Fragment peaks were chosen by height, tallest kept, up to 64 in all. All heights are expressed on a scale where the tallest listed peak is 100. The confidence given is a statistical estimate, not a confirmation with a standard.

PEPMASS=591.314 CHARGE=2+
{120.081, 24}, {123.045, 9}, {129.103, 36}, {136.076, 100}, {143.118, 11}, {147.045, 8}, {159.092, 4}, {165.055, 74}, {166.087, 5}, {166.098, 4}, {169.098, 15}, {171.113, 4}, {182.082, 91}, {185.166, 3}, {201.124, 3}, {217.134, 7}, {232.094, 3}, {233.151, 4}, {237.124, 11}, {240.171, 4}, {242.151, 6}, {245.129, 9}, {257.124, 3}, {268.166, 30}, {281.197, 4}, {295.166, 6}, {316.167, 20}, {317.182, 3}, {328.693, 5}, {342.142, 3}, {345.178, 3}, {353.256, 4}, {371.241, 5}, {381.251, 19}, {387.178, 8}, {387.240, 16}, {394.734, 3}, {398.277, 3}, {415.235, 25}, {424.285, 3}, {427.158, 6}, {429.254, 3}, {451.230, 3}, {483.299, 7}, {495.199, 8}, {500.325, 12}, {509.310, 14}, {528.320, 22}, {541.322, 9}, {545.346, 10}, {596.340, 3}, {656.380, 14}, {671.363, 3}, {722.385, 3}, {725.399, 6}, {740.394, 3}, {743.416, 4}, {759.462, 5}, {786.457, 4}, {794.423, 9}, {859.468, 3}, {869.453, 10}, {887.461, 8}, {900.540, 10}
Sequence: FPAVLQSSGLY
Reliability: very strong
Other possibilities: none close
PTMs: none
Matched intensity: 63%
Cleavages seen: 8 of 10
Precursor neutral mass: 1180.613 Da
Order not fixed by the main ion series: F1-P2, S8-G9
Ions assigned: 136.08 is Y immonium, 182.08 is y1, 268.17 is int PAV, 415.24 is b4, 120.08 is F immonium, 528.32 is b5, 316.17 is b3, 381.25 is int PAVL, 387.24 is a4, 169.10 is int PA, 656.38 is b6, 509.31 is int PAVLQ, 500.33 is a5, 143.12 is int AV-CO, 869.45 is b9-H2O, 245.13 is b2, 887.46 is b9, 217.13 is a2, 242.15 is int LQ, 295.17 is y2, 725.40 is b7-H2O, 171.11 is int AV, 743.42 is b7, 596.34 is int PAVLQS, 859.47 is a9, 232.09 is int SSG, 345.18 is int SSGL

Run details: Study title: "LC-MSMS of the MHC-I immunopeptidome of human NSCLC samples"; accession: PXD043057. The sample was prepared from Homo sapiens. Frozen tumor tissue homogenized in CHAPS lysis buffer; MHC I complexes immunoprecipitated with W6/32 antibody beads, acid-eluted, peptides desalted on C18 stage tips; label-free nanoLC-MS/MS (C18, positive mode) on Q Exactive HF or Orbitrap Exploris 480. No protease was added before measurement.